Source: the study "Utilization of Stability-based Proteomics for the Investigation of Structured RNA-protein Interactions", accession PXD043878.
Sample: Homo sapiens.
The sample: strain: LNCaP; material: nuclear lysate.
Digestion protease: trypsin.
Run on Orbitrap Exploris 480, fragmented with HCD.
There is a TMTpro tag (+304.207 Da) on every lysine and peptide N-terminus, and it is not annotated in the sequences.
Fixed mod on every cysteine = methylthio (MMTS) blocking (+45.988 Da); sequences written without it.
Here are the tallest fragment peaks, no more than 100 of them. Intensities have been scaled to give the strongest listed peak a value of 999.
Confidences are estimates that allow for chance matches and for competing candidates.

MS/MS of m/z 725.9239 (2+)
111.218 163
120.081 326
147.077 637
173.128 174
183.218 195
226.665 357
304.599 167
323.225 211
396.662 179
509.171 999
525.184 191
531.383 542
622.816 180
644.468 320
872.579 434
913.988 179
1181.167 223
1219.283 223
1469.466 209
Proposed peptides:
1. LLLLDTVTMQ 75%
2. something unlisted 25%
Marked peaks: 147.077 = y_1, 531.383 = b_2, 644.468 = b_3, 872.579 = b_5